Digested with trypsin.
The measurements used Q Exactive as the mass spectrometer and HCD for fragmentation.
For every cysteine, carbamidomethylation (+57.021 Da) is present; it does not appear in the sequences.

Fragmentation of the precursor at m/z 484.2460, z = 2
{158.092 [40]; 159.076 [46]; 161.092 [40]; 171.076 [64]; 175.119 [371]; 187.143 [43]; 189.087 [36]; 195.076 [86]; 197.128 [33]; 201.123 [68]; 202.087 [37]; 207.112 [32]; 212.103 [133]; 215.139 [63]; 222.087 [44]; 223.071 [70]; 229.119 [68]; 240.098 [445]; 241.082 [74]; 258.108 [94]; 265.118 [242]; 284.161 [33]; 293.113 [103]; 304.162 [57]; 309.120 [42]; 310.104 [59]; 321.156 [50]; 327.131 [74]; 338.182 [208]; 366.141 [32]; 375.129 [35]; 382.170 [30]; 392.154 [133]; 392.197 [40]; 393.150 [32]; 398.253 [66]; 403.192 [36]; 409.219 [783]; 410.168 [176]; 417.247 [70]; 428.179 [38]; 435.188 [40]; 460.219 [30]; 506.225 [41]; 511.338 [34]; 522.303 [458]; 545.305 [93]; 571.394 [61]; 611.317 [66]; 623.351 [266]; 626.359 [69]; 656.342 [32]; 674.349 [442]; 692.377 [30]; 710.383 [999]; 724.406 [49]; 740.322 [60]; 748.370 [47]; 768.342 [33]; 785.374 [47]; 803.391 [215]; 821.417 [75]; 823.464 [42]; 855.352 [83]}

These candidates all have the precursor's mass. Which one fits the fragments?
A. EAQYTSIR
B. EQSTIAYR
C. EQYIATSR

Answer: B

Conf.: very strong, 99%
Matched peaks: y1 at 175.119, y2 at 338.182, y3 at 409.219, y4 at 522.303, y5 at 623.351, y6 at 710.383, b2 at 258.108, y1-NH3 at 158.092, y2-NH3 at 321.156, y3-NH3 at 392.197, y6-H2O at 692.377, y7-NH3 at 821.417, b2-H2O at 240.098, b2-NH3 at 241.082, b3-H2O at 327.131, b4-H2O at 428.179, internal ST-CO at 161.092, internal ST-H2O at 171.076, internal TI-CO at 187.143, internal ST at 189.087, internal TI-H2O at 197.128, internal TI at 215.139